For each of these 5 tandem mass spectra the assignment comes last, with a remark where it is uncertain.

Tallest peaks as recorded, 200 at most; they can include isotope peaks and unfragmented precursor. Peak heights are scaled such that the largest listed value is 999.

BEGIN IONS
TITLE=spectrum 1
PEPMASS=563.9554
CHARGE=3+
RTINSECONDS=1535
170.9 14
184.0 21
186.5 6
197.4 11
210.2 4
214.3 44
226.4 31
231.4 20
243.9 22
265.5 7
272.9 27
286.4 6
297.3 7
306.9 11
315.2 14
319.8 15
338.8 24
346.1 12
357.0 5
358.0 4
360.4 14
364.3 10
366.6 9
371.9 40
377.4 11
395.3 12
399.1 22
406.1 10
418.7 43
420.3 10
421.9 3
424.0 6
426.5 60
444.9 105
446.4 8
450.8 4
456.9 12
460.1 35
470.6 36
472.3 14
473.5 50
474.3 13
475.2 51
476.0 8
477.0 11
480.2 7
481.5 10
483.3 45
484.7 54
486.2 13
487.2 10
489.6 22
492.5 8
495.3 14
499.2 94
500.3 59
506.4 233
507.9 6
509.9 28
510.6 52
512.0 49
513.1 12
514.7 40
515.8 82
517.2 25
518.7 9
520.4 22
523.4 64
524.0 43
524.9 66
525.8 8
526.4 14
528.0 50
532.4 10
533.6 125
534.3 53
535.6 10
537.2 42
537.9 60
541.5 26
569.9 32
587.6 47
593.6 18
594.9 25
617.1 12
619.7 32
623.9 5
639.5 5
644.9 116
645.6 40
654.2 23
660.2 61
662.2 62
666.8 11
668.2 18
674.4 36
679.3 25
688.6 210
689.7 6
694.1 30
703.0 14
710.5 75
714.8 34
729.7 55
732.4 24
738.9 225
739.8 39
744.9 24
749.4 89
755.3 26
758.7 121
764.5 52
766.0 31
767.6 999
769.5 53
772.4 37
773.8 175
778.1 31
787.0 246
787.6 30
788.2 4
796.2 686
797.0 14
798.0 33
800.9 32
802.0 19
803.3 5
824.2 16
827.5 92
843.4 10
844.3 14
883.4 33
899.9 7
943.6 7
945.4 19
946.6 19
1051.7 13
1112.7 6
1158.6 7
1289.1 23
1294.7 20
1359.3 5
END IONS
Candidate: no peptide assigned

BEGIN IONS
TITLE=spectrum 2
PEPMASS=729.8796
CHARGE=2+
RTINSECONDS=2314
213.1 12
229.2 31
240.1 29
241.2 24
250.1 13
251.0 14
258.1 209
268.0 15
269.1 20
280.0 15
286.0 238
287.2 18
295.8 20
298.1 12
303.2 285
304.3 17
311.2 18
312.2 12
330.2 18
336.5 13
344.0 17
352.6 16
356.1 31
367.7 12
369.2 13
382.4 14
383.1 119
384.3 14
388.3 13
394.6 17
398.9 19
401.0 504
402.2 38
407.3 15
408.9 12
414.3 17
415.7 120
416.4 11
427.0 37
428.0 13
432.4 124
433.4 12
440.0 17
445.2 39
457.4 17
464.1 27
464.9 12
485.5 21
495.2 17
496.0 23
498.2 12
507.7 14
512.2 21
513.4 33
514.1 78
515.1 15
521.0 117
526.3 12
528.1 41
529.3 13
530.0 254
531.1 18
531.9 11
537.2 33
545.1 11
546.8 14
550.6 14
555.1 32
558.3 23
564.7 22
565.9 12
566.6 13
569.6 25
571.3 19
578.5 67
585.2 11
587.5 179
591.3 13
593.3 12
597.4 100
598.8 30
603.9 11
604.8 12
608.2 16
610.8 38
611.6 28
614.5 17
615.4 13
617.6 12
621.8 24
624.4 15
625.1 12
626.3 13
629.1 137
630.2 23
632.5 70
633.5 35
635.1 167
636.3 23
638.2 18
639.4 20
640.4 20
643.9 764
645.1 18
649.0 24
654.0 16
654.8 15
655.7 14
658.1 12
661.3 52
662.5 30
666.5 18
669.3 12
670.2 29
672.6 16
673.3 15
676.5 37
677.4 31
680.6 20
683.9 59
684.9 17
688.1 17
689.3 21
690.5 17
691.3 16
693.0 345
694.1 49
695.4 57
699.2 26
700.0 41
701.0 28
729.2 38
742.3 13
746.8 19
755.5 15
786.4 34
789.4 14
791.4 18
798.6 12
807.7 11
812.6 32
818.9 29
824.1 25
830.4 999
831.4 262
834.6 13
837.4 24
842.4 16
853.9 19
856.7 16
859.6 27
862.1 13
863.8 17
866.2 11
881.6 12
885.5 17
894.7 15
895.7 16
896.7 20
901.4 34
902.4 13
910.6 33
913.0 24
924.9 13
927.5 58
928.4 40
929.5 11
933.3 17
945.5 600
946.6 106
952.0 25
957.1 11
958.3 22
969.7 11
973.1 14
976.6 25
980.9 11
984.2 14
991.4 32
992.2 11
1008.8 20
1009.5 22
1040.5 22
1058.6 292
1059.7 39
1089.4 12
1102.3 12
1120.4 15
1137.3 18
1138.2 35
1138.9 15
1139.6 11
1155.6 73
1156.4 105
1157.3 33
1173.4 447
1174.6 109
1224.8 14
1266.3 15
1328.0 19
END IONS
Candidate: [Carbamidomethyl]-DLDLDTPSIEKR
Match confidence: very likely, 85%
Competing matches: D[Carbamidomethyl]LDLDTPSIEKR (long shot, 5%)
The fragments leave the site open.
Marked peaks for the first candidate: 830.4 (y7), 643.9 (y11++), 945.5 (y8), 401.0 (b3), 1173.4 (y10), 1058.6 (y9), 303.2 (y2), 831.4 (y7 isotope), 530.0 (y9++), 286.0 (b2), 258.1 (a2), 587.5 (y10++), 629.1 (b5), 432.4 (y3), 415.7 (y7++), 383.1 (b3-H2O), 521.0 (y9-H2O++), 1174.6 (y10 isotope), 946.6 (y8 isotope), 1156.4 (b10), 514.1 (b4), 927.5 (y8-H2O), 1059.7 (y9 isotope), 402.2 (b3 isotope), 1157.3 (b10 isotope), 496.0 (b4-H2O), 630.2 (b5 isotope), 1040.5 (y9-H2O), 1009.5 (b9-H2O), 515.1 (b4 isotope), 384.3 (b3-H2O isotope), 433.4 (y3 isotope)

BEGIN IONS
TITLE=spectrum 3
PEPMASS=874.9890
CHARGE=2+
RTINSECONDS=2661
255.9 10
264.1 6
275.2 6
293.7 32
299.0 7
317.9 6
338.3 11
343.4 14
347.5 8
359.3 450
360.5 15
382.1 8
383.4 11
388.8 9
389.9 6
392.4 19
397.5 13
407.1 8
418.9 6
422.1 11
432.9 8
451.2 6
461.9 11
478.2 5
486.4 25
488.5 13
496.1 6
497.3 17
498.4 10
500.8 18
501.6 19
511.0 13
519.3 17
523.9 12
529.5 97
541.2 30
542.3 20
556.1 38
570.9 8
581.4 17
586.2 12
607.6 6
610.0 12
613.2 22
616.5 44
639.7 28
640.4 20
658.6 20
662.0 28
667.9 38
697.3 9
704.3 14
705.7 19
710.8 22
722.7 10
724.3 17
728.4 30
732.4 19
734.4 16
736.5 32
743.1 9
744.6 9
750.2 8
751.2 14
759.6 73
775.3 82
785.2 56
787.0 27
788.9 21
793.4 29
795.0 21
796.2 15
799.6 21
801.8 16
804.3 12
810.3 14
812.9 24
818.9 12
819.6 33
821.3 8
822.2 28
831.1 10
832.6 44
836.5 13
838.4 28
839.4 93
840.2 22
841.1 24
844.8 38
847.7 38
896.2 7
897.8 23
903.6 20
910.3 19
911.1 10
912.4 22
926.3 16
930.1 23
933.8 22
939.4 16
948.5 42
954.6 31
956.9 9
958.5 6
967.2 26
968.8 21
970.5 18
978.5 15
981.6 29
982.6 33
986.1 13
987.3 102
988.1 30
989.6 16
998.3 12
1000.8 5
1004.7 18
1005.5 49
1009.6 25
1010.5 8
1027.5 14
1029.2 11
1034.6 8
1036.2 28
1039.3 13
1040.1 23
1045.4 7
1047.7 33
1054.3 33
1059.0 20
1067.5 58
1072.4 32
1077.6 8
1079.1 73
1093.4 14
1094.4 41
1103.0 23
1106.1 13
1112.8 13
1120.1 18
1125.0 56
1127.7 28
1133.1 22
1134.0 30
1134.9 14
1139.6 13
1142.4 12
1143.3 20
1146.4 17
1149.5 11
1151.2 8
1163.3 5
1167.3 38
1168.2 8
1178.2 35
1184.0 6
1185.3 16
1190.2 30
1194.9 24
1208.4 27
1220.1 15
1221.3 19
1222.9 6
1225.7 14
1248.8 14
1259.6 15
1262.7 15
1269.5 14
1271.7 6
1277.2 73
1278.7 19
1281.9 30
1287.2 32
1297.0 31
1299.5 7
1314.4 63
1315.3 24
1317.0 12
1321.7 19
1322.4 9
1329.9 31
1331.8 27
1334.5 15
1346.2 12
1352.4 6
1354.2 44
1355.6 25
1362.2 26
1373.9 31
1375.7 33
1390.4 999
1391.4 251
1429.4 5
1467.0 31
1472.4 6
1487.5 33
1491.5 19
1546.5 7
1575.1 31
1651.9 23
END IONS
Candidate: no reliable match

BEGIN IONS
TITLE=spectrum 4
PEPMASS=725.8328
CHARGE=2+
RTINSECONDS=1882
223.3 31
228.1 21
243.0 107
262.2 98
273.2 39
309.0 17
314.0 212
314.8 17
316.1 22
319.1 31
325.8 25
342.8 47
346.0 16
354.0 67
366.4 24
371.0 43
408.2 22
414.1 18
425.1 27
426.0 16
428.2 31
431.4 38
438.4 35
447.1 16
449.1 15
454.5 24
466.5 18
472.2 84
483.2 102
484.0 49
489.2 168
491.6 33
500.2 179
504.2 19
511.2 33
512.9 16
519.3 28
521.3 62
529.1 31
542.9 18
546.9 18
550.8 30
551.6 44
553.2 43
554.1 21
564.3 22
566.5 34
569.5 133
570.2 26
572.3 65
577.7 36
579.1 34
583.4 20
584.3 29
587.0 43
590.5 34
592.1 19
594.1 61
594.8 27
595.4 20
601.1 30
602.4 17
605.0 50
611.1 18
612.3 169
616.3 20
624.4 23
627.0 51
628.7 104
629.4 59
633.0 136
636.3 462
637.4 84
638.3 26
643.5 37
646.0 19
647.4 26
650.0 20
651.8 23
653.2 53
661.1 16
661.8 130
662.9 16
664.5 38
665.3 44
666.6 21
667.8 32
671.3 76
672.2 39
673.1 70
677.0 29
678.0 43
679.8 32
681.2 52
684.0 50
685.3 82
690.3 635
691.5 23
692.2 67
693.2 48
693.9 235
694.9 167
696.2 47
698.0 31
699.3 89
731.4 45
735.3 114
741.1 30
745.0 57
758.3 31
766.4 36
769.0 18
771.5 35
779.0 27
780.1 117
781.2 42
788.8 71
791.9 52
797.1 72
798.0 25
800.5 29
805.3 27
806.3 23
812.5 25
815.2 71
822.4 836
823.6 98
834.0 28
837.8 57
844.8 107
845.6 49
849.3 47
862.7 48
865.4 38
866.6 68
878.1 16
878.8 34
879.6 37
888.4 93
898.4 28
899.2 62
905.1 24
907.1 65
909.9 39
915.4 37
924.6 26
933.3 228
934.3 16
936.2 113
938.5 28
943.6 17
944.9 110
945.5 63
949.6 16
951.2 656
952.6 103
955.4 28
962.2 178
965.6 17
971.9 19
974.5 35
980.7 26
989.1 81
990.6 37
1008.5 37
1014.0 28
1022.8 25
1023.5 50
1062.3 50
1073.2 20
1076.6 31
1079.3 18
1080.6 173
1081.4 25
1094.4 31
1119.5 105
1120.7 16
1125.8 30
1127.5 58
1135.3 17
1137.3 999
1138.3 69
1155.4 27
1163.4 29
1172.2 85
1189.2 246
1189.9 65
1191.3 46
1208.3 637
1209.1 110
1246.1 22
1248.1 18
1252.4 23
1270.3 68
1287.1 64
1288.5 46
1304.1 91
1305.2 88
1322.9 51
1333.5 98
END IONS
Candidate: [Carbamidomethyl]-ANAGEESVM[Oxidation]NLDK
Match confidence: likely, 80%
Competing matches: none of these (long shot, 20%)
Marked peaks: 1137.3 (y10), 822.4 (y7), 951.2 (y8), 1208.3 (y11), 636.3 (y5), 1189.2 (b11), 933.3 (y8-H2O), 314.0 (b3), 500.2 (b5), 962.2 (b9), 1080.6 (y9), 489.2 (y4), 569.5 (y10++), 661.8 (y12++), 735.3 (y6), 1209.1 (y11 isotope), 243.0 (b2), 483.2 (b5-NH3), 823.6 (y7 isotope), 262.2 (y2), 1172.2 (b11-NH3), 472.2 (a5 or y4-NH3), 637.4 (y5 isotope), 815.2 (b8), 1138.3 (y10 isotope), 354.0 (b4-NH3), 371.0 (b4), 1081.4 (y9 isotope)

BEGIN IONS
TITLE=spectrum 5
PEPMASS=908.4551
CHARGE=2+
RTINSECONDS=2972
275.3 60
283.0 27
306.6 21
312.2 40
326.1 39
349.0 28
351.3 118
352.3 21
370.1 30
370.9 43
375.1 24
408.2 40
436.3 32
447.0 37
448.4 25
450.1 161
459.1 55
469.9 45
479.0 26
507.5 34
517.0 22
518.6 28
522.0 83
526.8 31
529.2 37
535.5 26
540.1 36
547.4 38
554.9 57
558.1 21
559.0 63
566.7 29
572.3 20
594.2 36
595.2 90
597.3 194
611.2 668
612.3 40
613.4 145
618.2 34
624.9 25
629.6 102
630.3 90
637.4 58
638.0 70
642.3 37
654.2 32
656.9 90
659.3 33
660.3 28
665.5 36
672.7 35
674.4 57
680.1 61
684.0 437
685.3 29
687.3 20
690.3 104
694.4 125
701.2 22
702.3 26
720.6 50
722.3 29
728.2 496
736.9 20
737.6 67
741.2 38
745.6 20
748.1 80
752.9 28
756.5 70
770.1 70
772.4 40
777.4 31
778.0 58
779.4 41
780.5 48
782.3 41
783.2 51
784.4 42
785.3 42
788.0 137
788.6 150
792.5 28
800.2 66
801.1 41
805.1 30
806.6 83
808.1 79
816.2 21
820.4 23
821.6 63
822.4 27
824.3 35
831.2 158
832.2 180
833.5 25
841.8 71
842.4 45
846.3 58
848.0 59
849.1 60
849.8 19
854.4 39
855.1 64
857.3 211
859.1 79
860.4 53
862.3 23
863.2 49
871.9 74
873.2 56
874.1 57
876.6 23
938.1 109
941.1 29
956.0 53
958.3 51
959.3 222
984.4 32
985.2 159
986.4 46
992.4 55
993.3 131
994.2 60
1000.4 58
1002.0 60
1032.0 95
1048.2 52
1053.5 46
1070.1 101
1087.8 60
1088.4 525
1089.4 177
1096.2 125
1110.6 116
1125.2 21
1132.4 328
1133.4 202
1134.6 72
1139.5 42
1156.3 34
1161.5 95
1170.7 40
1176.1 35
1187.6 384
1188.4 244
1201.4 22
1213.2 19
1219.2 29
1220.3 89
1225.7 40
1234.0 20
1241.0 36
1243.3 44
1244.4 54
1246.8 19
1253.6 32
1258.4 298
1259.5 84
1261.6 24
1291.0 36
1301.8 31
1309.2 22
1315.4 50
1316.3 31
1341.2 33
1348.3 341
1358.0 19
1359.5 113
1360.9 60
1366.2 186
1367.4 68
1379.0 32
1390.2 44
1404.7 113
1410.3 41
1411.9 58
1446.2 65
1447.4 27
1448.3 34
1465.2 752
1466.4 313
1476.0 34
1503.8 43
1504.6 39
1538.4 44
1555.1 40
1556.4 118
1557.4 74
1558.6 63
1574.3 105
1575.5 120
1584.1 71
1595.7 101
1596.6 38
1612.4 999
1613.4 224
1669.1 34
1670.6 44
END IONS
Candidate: [Carbamidomethyl]-ALQSTAVEQFSM[Oxidation]VFGK
Match confidence: likely, 75%
Competing matches: none of these (long shot, 25%)
Marked peaks: 1612.4 (b14), 1465.2 (b13), 611.2 (b6-H2O), 1088.4 (y9), 728.2 (b7), 684.0 (y6), 1187.6 (y10), 1348.3 (b12-H2O), 1132.4 (b10), 1258.4 (y11), 1188.4 (y10 isotope), 1613.4 (b14 isotope), 959.3 (y8), 857.3 (b8), 1133.4 (b10 isotope), 597.3 (y5), 1366.2 (b12), 1089.4 (y9 isotope), 450.1 (y4), 985.2 (b9), 831.2 (y7), 788.0 (y14++), 1359.5 (y12), 629.6 (y11++), 1259.5 (y11 isotope), 1367.4 (b12 isotope), 612.3 (b6-H2O isotope), 540.1 (b5-H2O), 370.1 (b3), 1201.4 (b11-H2O), 558.1 (b5)

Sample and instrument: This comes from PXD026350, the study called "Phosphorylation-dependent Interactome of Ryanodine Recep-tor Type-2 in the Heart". The sample derives from Mus musculus. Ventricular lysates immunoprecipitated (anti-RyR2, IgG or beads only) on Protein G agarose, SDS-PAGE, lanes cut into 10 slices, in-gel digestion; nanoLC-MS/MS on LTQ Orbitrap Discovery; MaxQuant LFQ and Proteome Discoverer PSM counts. Sample details: material: heart ventricle lysate. Peptides were generated by digestion with trypsin. Fragment spectra were generated by CID and measured on LTQ Orbitrap Discovery. Low-resolution MS/MS; allow 0.5 m/z on fragment masses.